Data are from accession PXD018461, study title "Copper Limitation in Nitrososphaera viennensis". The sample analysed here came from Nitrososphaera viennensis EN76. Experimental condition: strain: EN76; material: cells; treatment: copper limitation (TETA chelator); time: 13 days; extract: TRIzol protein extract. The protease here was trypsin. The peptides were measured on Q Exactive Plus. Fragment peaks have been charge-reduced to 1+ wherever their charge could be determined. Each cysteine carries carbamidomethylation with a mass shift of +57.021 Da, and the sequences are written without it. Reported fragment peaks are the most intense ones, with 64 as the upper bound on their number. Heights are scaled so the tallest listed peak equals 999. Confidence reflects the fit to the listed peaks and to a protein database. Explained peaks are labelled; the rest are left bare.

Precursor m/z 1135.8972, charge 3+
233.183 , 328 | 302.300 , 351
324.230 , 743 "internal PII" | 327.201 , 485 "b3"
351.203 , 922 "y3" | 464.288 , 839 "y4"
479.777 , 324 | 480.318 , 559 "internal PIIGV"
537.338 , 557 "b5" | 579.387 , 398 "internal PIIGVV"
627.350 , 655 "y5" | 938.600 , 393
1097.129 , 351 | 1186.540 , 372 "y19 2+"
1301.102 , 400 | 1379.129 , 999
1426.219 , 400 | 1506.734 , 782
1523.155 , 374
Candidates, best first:
#1 LNVPIIGVVENMSFLNCPHCNEQIYLFGK	low, 60%
Precursor neutral mass: 3404.670 Da